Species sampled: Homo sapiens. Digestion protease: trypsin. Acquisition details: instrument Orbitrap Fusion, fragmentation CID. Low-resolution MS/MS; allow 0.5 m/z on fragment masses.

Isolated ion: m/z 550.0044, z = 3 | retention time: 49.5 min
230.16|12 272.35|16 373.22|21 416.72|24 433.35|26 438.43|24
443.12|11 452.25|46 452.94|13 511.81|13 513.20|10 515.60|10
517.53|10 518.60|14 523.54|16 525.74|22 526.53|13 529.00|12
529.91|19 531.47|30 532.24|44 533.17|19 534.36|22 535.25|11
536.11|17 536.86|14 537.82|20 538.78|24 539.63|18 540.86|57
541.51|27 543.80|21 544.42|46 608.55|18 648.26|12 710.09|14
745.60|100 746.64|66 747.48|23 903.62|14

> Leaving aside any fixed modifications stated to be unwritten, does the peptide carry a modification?
Yes, the peptide carries a TMT 6/10/11-plex tag on the N-terminus, a TMT 6/10/11-plex tag on K1 and a TMT 6/10/11-plex tag on K10.

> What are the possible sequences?
1. (+229.16)-K(+229.16)ASSAPSQGK(+229.16)	0.99

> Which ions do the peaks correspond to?
433.35 y_2, 648.26 y_4, 531.47 y_9^2, 608.55 b_8^2, 373.22 y_5^2 or b_3^2, 452.25 y_7^2 or b_5^2, 745.60 b_3 or y_5, 903.62 y_7 or b_5

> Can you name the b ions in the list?
b8.

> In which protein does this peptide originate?
[F-actin]-monooxygenase MICAL3 (MICAL3, Q7RTP6), residues 1634 to 1643.

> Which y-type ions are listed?
y2, y4 and y9.